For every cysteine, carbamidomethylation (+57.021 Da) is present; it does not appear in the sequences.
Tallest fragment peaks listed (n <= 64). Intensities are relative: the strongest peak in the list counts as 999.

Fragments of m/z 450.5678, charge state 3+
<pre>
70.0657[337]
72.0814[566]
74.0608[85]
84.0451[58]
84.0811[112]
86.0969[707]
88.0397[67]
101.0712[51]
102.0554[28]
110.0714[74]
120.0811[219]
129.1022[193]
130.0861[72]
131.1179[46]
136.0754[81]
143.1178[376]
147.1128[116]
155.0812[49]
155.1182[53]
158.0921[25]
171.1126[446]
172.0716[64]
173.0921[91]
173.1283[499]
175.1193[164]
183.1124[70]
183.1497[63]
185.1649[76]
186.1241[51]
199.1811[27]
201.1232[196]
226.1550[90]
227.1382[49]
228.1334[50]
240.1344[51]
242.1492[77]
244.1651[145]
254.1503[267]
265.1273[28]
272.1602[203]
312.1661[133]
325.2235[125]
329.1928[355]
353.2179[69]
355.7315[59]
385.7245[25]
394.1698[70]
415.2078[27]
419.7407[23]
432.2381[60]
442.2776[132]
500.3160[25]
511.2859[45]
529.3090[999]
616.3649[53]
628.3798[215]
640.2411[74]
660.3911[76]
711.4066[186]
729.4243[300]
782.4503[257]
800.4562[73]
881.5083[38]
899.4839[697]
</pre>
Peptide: (+27.99)-VHEMDPLQKPK
Chance of being right: 55%
Precursor neutral mass: 1348.682 Da
Fragment annotation: 70.0657: immonium P | 72.0814: immonium V | 74.0608: y1²⁺ | 84.0451: immonium E-H2O | 84.0811: immonium K-NH3 | 86.0969: immonium L/I | 88.0397: immonium D | 101.0712: immonium Q | 102.0554: immonium E | 110.0714: immonium H | 129.1022: y1-H2O | 130.0861: y1-NH3 | 147.1128: y1 | 226.1550: y2-H2O | 227.1382: y2-NH3 | 242.1492: y4-NH3²⁺ | 244.1651: y2 | 265.1273: b2 | 355.7315: y6²⁺ | 394.1698: b3 | 500.3160: y4 | 640.2411: b5

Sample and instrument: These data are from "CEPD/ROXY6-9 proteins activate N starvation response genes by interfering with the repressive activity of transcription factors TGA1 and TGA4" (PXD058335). The sample was prepared from Arabidopsis thaliana. Roots labeled with 150 µM biotin for 1 h; streptavidin bead enrichment of biotinylated proteins, SDS-PAGE in-gel trypsin digest, C18 StageTip cleanup; nanoLC-MS/MS on Q Exactive HF, DDA top10 HCD. Recorded for this sample: strain: Col-0; material: root; treatment: biotin 150 µM, 1 h; extract: streptavidin pull-down of biotinylated proteins. Digestion of the proteins employed trypsin. Spectra from Q Exactive HF. Where isotope peaks gave a fragment's charge, it was converted to its singly charged m/z.